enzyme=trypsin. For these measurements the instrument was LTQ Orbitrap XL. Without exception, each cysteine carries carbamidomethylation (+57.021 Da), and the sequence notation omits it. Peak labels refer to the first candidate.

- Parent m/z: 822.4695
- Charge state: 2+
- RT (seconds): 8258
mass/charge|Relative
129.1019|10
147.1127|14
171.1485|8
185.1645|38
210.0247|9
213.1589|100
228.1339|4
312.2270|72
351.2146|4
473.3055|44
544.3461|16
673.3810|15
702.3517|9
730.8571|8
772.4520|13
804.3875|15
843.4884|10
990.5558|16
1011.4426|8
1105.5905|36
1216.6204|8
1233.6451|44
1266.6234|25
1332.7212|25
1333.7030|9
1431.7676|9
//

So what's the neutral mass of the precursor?
1642.924 Da, from (m/z − 1.00728) × 2.

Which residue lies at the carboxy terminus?
K (lysine).

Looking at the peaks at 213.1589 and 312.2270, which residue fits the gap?
A difference of 99.0681 is observed; it matches valine (V), residue mass 99.0684.

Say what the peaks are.
147.1127 y(1) +K
473.3055 y(4) +PKT
544.3461 y(5) +A
673.3810 y(6) +E
772.4520 y(7) +V
843.4884 y(8) +A
990.5558 y(9) +F
1105.5905 y(10) +D
1233.6451 y(11) +Q
1332.7212 y(12) +V
1431.7676 y(13) +V
213.1589 b(2) +LV
312.2270 b(3) +V
129.1019 y(1)-H2O
1216.6204 y(11)-NH3
185.1645 a(2)
228.1339 int(VQ)

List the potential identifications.
LVVVQDFAVEAPKTK, 99%

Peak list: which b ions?
b2 and b3.

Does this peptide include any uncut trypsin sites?
1, C-terminal to K13.